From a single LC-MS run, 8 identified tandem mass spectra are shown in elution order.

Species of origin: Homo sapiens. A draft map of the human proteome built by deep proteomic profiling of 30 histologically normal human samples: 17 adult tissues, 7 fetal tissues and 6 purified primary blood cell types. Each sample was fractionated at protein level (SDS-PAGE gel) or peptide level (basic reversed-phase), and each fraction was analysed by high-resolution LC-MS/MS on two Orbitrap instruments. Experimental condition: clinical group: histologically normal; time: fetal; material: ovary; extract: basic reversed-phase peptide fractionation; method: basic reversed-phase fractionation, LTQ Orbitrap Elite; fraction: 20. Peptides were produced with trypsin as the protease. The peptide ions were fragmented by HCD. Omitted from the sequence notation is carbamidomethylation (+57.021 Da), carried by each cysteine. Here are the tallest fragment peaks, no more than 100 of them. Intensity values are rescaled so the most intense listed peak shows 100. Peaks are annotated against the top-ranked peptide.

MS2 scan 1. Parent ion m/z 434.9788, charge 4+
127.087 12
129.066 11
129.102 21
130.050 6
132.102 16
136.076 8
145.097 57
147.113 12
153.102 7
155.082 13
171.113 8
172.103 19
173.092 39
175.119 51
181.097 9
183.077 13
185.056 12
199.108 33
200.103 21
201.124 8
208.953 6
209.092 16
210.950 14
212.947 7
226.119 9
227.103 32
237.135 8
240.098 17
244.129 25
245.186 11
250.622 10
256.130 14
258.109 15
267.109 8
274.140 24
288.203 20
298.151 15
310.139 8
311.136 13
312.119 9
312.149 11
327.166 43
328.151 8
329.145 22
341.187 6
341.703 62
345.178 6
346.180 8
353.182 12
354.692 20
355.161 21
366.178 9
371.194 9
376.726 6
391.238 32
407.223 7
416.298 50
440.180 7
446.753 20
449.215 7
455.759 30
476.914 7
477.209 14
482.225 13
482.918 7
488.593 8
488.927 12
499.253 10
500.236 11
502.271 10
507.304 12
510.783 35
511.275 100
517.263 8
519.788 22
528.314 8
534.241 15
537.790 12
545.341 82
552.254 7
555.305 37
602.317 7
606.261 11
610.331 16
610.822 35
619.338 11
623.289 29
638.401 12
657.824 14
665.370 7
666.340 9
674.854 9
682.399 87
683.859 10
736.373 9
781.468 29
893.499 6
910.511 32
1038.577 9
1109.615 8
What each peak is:
y1: 175.119
y2: 288.203
y3: 416.298
y4: 545.341
y5: 682.399
y5++: 341.703
y6: 781.468
y6++: 391.238
y7: 910.511
y7++: 455.759
y8: 1038.577
y8++: 519.788
y9: 1109.615
y9++: 555.305
y10++: 619.338
y11++: 683.859
y12+++: 488.593
b2: 173.092
b3: 274.140
b4: 371.194
b5: 500.236
y4-NH3: 528.314
y5-NH3: 665.370
y7-H2O++: 446.753
y8-H2O++: 510.783
y8-NH3++: 511.275
y10-H2O++: 610.331
y10-NH3++: 610.822
y11-H2O++: 674.854
b2-H2O: 155.082
b3-H2O: 256.130
b4-H2O: 353.182
b5-H2O: 482.225
a2: 145.097
int(TP-CO): 171.113
int(TP-H2O): 181.097
int(TP): 199.108
int(QA): 200.103
int(PQ(deam)): 227.103
int(VH): 237.135
int(Q(deam)Q): 258.109
int(HE): 267.109
int(TPQ(deam)-H2O): 310.139
int(TPQ(deam)): 328.151
int(Q(deam)QA): 329.145
int(PQ(deam)Q): 355.161
int(EVH): 366.178
y12+++ M+1: 488.927
Top hit: TATPQ(deam)QAQEVHEKLR
Certainty: 95%
Lower-ranked matches: none found
Precursor mass error: +0.4 ppm

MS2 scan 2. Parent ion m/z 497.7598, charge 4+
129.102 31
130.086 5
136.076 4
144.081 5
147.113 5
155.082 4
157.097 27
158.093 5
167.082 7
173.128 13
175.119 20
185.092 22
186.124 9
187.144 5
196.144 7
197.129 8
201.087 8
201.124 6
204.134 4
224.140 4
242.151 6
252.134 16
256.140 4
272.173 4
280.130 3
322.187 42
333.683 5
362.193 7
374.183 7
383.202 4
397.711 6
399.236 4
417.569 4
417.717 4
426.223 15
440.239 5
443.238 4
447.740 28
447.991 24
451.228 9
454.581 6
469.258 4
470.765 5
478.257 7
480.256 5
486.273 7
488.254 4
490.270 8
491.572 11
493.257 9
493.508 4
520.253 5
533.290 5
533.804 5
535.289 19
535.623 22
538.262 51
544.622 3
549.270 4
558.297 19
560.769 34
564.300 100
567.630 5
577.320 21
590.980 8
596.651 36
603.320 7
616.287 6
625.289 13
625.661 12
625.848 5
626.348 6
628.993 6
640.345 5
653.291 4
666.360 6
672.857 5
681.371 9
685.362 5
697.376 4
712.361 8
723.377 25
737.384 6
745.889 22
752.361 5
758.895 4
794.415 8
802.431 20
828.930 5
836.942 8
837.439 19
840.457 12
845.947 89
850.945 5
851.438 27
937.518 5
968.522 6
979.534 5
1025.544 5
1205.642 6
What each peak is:
y1: 175.119
y2: 322.187
y3: 451.228
y4: 538.262
y5: 666.360
y5++: 333.683
y6: 723.377
y6++: 362.193
y7: 794.415
y7++: 397.711
y8: 851.438
y8++: 426.223
y9: 979.534
y9++: 490.270
y11++: 603.320
y12++: 681.371
y12+++: 454.581
y13++: 745.889
y14++: 802.431
y14+++: 535.289
y15++: 845.947
y15+++: 564.300
y16+++: 596.651
y16++++: 447.740
y17+++: 625.661
b2: 201.087
y1-NH3: 158.093
y4-H2O: 520.253
y12-NH3++: 672.857
y15-H2O++: 836.942
y15-NH3++: 837.439
b3-H2O: 280.130
b7-H2O++: 383.202
p-H2O++++: 493.257
p-NH3++++: 493.508
int(SP-CO): 157.097
int(SP-H2O): 167.082
int(SL-CO): 173.128
int(SP): 185.092
int(KG): 186.124
int(SL): 201.124
int(LER): 399.236
y16++++ M+1: 447.991
y14+++ M+1: 535.623
Top hit: (ac)-ASPSLERPEKGAGKSEFR
Certainty: 99%
Lower-ranked matches: none found
Precursor mass error: -1.1 ppm

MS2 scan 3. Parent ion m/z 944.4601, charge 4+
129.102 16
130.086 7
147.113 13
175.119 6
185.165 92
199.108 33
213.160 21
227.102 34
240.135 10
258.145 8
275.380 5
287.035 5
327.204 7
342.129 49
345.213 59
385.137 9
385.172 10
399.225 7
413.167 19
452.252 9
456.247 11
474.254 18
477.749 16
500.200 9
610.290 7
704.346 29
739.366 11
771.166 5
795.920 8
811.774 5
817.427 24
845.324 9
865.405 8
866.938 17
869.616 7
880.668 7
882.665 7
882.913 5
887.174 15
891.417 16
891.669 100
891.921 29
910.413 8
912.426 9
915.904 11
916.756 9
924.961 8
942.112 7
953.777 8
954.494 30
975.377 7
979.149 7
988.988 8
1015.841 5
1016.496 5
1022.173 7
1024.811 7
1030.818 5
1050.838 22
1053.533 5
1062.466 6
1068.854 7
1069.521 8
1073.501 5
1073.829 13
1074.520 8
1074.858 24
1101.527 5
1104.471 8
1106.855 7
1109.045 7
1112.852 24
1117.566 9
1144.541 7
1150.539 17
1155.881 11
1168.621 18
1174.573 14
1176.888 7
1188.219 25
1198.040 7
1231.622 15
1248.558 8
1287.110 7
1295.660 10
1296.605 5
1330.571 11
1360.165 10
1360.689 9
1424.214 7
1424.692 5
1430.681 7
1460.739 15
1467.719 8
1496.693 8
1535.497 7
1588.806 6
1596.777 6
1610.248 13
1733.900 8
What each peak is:
y1: 147.113
y3: 345.213
y4: 474.254
y6: 704.346
y7: 817.427
y8: 954.494
y8++: 477.749
y10: 1168.621
y12: 1460.739
y13: 1588.806
y15++: 866.938
y17++: 988.988
y20++: 1174.573
y24++: 1424.214
y25++: 1467.719
y27+++: 1050.838
y28+++: 1074.520
y29+++: 1112.852
y30+++: 1155.881
y31+++: 1188.219
b2: 213.160
y1-H2O: 129.102
y1-NH3: 130.086
y3-H2O: 327.204
y4-H2O: 456.247
b9-H2O: 910.413
b12-H2O: 1296.605
b16-NH3++: 891.417
a2: 185.165
int(PED): 342.129
int(PEDA): 413.167
int(PEDAS): 500.200
b16-NH3++ M+1: 891.921
y28+++ M+1: 1074.858
Top hit: VIPEDASESEEKLDQKEDGSKYETIHLTEEPTK
Certainty: 99%
Lower-ranked matches: none found
Precursor mass error: +2.8 ppm

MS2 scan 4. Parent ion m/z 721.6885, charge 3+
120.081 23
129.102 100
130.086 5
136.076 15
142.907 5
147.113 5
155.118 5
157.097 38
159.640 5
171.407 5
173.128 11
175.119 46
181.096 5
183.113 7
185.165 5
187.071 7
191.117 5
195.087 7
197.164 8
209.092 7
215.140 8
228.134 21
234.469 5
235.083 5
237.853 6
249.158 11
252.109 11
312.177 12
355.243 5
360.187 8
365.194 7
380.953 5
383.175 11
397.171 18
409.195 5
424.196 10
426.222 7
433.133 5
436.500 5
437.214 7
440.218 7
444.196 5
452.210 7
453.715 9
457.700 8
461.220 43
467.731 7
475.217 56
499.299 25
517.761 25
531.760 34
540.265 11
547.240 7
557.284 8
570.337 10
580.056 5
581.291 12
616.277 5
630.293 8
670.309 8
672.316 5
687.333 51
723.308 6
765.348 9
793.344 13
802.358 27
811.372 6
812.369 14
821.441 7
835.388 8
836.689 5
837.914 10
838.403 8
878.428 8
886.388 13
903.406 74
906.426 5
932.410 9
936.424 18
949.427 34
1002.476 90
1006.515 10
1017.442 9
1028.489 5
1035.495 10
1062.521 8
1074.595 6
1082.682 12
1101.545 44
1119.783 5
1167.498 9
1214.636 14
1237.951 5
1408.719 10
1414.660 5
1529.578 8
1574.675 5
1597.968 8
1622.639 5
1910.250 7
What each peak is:
y1: 175.119
y2: 312.177
y3: 426.222
y4: 540.265
y5: 687.333
y6: 802.358
y7: 903.406
y7++: 452.210
y8: 1002.476
y9: 1101.545
y10: 1214.636
y12: 1408.719
y14++: 837.914
b2: 157.097
b3: 228.134
b8: 812.369
b9: 949.427
b9++: 475.217
b10: 1062.521
b10++: 531.760
b11++: 581.291
y3-NH3: 409.195
y5-NH3: 670.309
y7-NH3: 886.388
b9-NH3: 932.410
a2: 129.102
int(EG): 187.071
int(GH): 195.087
int(NH): 252.109
int(EGHL): 437.214
immonium F: 120.081
Top hit: GVAFNHEGHLVVTDFNNHR
Certainty: 99%
Lower-ranked matches: none found
Precursor mass error: +1.4 ppm

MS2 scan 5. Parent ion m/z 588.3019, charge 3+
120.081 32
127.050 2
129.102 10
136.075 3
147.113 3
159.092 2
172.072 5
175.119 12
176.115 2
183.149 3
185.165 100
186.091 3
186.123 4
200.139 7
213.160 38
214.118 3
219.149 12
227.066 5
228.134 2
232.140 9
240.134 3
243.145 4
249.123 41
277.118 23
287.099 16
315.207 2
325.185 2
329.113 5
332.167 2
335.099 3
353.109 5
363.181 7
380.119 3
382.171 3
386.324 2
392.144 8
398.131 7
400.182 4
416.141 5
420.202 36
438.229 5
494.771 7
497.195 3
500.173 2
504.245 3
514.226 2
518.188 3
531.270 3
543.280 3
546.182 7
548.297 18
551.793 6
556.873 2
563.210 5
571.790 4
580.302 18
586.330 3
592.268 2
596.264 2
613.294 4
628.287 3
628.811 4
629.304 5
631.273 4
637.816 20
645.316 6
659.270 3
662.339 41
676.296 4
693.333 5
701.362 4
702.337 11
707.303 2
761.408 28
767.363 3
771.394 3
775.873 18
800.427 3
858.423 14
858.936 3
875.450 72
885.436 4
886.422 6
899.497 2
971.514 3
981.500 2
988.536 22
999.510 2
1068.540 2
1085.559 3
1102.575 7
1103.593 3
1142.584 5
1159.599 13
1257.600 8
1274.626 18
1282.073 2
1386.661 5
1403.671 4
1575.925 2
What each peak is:
y1: 175.119
y2: 232.140
y3: 363.181
y4: 420.202
y5: 548.297
y6: 662.339
y7: 761.408
y8: 875.450
y8++: 438.229
y9: 988.536
y9++: 494.771
y10: 1102.575
y10++: 551.793
y11: 1159.599
y11++: 580.302
y12: 1274.626
y12++: 637.816
y13: 1403.671
y13++: 702.337
y14++: 775.873
b2: 213.160
y5-NH3: 531.270
y6-NH3: 645.316
y8-NH3: 858.423
y9-NH3: 971.514
y10-NH3: 1085.559
y10-NH3++: 543.280
y11-NH3++: 571.790
y12-NH3: 1257.600
y12-H2O++: 628.811
y12-NH3++: 629.304
y13-H2O++: 693.333
y14-NH3++: 767.363
a2: 185.165
int(GN): 172.072
int(KG): 186.123
int(NI-CO): 200.139
int(NV): 214.118
int(NI): 228.134
int(NK): 243.145
int(FE-CO): 249.123
int(FE): 277.118
int(DGN): 287.099
int(FED): 392.144
int(DGNI): 400.182
int(EDGN): 416.141
immonium F: 120.081
Top hit: IVFEDGNINVNKGMGR
Certainty: 99%
Lower-ranked matches: none found
Precursor mass error: +0.4 ppm

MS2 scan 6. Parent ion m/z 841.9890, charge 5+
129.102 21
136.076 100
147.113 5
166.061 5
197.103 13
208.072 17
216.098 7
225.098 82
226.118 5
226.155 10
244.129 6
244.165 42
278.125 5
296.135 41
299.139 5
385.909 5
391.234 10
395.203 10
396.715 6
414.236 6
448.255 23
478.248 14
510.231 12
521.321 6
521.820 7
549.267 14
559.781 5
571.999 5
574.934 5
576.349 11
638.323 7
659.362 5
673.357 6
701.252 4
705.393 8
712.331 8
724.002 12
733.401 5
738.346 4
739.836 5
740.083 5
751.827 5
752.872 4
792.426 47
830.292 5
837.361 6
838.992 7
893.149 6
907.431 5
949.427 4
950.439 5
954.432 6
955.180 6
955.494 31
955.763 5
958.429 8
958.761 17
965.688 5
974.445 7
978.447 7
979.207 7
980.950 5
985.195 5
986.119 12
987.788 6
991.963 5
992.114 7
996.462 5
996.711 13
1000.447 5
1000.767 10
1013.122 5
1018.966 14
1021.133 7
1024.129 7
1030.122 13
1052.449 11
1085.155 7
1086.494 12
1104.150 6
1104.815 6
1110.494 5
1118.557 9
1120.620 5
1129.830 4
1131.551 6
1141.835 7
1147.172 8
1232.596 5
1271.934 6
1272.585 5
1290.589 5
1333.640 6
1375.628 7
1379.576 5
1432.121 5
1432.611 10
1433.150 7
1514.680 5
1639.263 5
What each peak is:
y1: 147.113
y2: 244.165
y3: 391.234
y4: 448.255
y5: 576.349
y6: 705.393
y7: 792.426
y7++: 396.715
y8: 955.494
y8++: 478.248
y9: 1118.557
y9++: 559.781
y10: 1232.596
y11: 1333.640
y17+++: 724.002
b2: 225.098
b3: 296.135
b4: 395.203
b5: 510.231
b6: 638.323
b13++: 752.872
b18++: 1018.966
b24+++: 958.429
b25+++: 992.114
b26+++: 1030.122
y1-H2O: 129.102
y2-H2O: 226.155
b3-H2O: 278.125
b7-H2O: 733.401
a2: 197.103
int(NT): 216.098
int(DK): 244.129
int(AVDK): 414.236
immonium Y: 136.076
b24+++ M+1: 958.761
Top hit: SHAVDKIQNTLHCCGVTDYRDWTDTNYYSEKGFPK
Certainty: 99%
Lower-ranked matches: none found
Precursor mass error: +1.9 ppm

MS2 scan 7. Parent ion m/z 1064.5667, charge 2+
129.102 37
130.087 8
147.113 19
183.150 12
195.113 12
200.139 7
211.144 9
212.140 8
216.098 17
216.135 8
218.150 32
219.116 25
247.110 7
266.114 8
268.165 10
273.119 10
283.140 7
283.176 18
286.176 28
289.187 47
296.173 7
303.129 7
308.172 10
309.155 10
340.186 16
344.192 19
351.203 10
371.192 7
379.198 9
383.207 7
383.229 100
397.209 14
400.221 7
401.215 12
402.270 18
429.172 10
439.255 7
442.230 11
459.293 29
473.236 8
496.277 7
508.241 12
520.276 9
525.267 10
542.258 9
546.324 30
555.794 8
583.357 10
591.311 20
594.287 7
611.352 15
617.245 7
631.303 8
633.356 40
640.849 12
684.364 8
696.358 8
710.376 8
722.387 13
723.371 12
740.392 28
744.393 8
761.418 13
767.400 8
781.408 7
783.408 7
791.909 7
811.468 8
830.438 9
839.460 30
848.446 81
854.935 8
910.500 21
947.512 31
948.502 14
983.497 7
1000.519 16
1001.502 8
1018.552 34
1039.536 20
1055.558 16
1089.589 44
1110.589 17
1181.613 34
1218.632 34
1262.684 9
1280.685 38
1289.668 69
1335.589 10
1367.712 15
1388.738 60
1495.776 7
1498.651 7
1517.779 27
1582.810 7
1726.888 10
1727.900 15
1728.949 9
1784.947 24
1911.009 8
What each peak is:
y1: 147.113
y2: 218.150
y3: 289.187
y4: 402.270
y5: 459.293
y6: 546.324
y7: 633.356
y8: 761.418
y9: 848.446
y10: 947.512
y11: 1018.552
y12: 1089.589
y13: 1218.632
y14: 1289.668
y15: 1388.738
y16: 1517.779
y19: 1784.947
y21++: 1000.519
b2: 216.135
b3: 344.192
b4: 401.215
b6: 611.352
b7: 740.392
b8: 839.460
b9: 910.500
b10: 1039.536
b11: 1110.589
b11++: 555.794
b12: 1181.613
b12++: 591.311
b13: 1280.685
b13++: 640.849
b14: 1367.712
b14++: 684.364
b15: 1495.776
b16: 1582.810
b16++: 791.909
y1-H2O: 129.102
y1-NH3: 130.087
y2-H2O: 200.139
y8-NH3: 744.393
y9-H2O: 830.438
b4-H2O: 383.207
b7-H2O: 722.387
b7-NH3: 723.371
b13-H2O: 1262.684
b18-H2O++: 854.935
a6: 583.357
a8: 811.468
p-H2O++: 1055.558
int(PL-CO): 183.150
int(PL): 211.144
int(SQ): 216.098
int(GPL): 268.165
int(SQG): 273.119
int(QGP): 283.140
int(SQS): 303.129
int(PLE): 340.186
int(VAEA): 371.192
int(GPLE): 397.209
int(PLEV): 439.255
Top hit: KSQGPLEVAEAAVSQSSGLAAK
Certainty: 99%
Lower-ranked matches: none found
Precursor mass error: +0.8 ppm

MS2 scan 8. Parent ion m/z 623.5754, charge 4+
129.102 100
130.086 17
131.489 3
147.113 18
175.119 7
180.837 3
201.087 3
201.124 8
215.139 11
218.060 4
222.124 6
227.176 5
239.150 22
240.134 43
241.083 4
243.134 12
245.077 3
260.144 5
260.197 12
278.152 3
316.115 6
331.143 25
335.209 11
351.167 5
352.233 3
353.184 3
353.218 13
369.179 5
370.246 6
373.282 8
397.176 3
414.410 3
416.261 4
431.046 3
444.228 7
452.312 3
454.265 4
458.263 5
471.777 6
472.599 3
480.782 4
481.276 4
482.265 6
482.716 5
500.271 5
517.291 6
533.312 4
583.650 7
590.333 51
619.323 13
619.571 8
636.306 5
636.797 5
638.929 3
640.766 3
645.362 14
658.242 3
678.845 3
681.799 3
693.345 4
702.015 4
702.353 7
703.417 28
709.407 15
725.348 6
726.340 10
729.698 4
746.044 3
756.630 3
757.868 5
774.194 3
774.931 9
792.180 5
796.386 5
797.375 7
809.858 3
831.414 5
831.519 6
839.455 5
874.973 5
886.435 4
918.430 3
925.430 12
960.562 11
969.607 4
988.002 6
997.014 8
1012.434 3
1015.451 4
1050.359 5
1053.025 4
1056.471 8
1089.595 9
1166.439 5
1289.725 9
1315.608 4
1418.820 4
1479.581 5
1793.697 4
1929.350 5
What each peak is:
y1: 147.113
y2: 260.197
y3: 373.282
y4: 533.312
y5: 590.333
y6: 703.417
y7: 831.519
y7++: 416.261
y8: 960.562
y8++: 480.782
y9: 1089.595
y11: 1289.725
y11++: 645.362
y12++: 709.407
y13++: 774.931
y14++: 839.455
y15++: 874.973
y15+++: 583.650
y17++: 997.014
b3: 370.246
y1-H2O: 129.102
y1-NH3: 130.086
y8-H2O++: 471.777
y17-H2O++: 988.002
y18-NH3++: 1053.025
b2-H2O: 239.150
b2-NH3: 240.134
b3-H2O: 352.233
b3-NH3: 353.218
b4-H2O: 481.276
b4-NH3: 482.265
b6-H2O: 725.348
b6-NH3: 726.340
b7-H2O: 796.386
b7-NH3: 797.375
b8-H2O: 925.430
b9-H2O: 1056.471
b11-H2O++: 636.306
b11-NH3++: 636.797
b12-NH3++: 693.345
b13-NH3++: 757.868
b15-NH3++: 886.435
p-NH3++++: 619.323
int(AE): 201.087
int(SL): 201.124
int(LE-CO): 215.139
int(GC): 218.060
int(LL): 227.176
int(LE): 243.134
int(ED): 245.077
int(MK): 260.144
int(EDA): 316.115
int(IGC): 331.143
int(IGCL): 444.228
int(KSLE): 458.263
int(KLEE): 500.271
p-NH3++++ M+1: 619.571
Top hit: QKLEEDAEMKSLEEKIGCLLK
Certainty: 99%
Lower-ranked matches: none found
Precursor mass error: +0.6 ppm